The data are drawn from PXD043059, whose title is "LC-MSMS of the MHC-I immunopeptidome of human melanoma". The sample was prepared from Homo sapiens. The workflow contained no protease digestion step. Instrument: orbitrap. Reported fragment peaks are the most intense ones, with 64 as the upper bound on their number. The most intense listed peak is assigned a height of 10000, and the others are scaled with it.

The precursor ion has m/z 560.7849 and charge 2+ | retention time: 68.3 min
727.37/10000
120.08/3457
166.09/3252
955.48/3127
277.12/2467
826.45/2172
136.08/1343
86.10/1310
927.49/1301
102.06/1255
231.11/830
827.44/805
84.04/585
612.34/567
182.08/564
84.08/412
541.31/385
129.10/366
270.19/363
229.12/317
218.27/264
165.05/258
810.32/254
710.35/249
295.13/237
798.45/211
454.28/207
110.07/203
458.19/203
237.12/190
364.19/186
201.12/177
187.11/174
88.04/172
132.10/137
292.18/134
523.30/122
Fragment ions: imm E-18 at 84.04 | imm L/I at 86.10 | imm D at 88.04 | imm E at 102.06 | imm F at 120.08 | y1 at 166.09 | int. VE-28 at 201.12 | int. VE at 229.12 | b2 at 270.19 | y2-18 at 277.12 | y2 at 295.13 | b7^2 at 364.19 | b4 at 454.28 | int. PSSAD at 458.19 | b5-18 at 523.30 | b5 at 541.31 | b6 at 612.34 | b7-17 at 710.35 | b7 at 727.37 | a8 at 798.45 | b8 at 826.45 | a9 at 927.49 | b9 at 955.48
First choice: RLPSSADVEF [secure, 99%]
Intensity explained: 84%
Backbone bonds with an ion: 7 of 9
Protein: Tyrosinase (TYR, P14679)
Position in protein: 311-320
Measured neutral mass: 1119.555 Da
Order not fixed by the main ion series: R1-L2, P3-S4